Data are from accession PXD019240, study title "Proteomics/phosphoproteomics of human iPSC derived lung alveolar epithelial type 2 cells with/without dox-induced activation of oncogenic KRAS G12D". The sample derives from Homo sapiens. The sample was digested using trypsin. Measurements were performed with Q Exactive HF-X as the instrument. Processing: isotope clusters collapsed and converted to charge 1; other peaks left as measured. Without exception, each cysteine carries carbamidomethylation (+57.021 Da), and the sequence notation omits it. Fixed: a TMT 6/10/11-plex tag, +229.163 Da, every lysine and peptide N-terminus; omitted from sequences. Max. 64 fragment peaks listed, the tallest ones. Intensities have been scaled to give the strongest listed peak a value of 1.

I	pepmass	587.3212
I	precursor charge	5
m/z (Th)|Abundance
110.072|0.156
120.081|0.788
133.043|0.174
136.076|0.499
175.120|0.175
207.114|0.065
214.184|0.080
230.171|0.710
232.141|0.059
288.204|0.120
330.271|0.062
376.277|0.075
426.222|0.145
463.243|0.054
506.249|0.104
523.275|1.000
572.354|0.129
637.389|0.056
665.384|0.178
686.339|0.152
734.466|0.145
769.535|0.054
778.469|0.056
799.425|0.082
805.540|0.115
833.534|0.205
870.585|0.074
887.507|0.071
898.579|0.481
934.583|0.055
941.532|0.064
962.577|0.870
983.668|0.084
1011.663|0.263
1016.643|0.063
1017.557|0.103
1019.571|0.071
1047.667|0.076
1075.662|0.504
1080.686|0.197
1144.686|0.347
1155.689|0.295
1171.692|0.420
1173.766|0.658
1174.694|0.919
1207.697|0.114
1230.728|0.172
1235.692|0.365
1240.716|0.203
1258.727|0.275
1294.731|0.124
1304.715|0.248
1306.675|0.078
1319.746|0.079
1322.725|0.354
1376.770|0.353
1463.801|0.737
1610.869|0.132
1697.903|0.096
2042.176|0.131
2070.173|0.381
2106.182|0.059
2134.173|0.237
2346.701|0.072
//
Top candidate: M[Oxidation]KVELCSFSGYKIYPGHGR
How sure: confident, 99%
Modifications: oxidation on M1; Theoretical neutral mass: 2931.5708 Da; Precursor error: -0.4 ppm; Matched intensity: 72%; Protein: Large ribosomal subunit protein eL24 (RPL24, P83731); Position in protein: 1-19; Organism: Homo sapiens; Measured neutral mass: 2931.570 Da; Order not fixed by the main ion series: M1-K2, Y11-K12, G16-H17
Peak identities: y5 at 523.275, b4 at 962.577, imm. F at 120.081, y11 at 1463.801, intact tag at 230.171, b5 at 1075.662, imm. Y at 136.076, b4-CH4SO at 898.579, b6-CH4SO at 1171.692, b12-CH4SO at 2070.173, b6 at 1235.692, b7 at 1322.725, y10 at 1376.770, b7-CH4SO at 1258.727, b5-CH4SO at 1011.663, b7-H2O at 1304.715, b12 at 2134.173, b3 at 833.534, internal SGYK at 665.384, y1 at 175.120, imm. C(cam) at 133.043, imm. H at 110.072, y6 at 686.339, b2 at 734.466, y4 at 426.222, y12 at 1610.869, a7 at 1294.731, a3 at 805.540, a6 at 1207.697, y5-NH3 at 506.249, y13 at 1697.903, y7 at 799.425, y9 at 1319.746, a5 at 1047.667, a12 at 2106.182, y2 at 232.141, a4 at 934.583, b3-CH4SO at 769.535